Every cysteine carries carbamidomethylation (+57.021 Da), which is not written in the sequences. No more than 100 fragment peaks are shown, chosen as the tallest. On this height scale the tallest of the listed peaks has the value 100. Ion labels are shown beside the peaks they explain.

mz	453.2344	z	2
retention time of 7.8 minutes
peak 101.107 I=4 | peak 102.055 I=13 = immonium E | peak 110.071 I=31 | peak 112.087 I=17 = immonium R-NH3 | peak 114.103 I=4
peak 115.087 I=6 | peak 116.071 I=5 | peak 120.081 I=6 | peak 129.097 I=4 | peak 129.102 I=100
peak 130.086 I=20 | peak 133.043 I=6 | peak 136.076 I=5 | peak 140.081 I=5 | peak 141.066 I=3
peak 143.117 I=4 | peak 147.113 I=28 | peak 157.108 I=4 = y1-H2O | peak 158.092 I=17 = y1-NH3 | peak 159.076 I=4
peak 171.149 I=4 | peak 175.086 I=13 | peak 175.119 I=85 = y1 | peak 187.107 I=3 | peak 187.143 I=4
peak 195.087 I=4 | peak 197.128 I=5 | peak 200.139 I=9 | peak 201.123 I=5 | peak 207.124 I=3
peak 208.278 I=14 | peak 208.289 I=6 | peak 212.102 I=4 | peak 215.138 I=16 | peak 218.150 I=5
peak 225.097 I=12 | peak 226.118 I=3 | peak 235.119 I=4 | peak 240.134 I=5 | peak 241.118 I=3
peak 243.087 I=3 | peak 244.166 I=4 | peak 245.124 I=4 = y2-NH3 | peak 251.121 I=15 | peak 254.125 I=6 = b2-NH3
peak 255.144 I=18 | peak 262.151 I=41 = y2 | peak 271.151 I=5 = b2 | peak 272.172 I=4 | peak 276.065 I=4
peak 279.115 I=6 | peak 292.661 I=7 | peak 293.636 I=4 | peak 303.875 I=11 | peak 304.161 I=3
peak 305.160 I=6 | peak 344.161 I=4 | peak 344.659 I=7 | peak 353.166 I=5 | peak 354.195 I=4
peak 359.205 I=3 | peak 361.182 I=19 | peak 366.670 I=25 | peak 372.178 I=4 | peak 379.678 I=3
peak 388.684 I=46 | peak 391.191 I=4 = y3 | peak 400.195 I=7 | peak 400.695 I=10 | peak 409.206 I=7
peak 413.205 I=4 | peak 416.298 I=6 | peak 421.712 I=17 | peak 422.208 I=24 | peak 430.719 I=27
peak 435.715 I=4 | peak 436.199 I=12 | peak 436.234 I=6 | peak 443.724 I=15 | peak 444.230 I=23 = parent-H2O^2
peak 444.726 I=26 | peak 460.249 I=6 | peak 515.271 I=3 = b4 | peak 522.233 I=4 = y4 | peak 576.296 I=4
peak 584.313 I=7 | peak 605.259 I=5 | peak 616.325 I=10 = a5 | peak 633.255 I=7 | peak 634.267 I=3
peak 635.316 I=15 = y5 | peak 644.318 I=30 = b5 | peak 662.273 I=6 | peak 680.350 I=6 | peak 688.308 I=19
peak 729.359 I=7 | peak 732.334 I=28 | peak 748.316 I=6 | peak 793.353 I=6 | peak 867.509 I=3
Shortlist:
* NRLMESR	secure, 98%
Modifications: none
Mass error: -0.7 ppm
Backbone bonds with an ion: 5 of 6
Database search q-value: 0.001
Protein match: Pleckstrin homology-like domain family B member 1 (PHLDB1, Q86UU1)
Location: 1163-1169
Organism: Homo sapiens
Precursor neutral mass: 904.454 Da
Residues the ladder does not order: N1-R2

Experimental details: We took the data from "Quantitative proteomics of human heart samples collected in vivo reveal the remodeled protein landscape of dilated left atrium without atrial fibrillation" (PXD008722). Organism: Homo sapiens. Sample conditions: material: right atrium biopsy; clinical group: mitral valve regurgitation; fraction: 6. Proteolytic enzyme: trypsin. Which instrument and fragmentation? Q Exactive and HCD.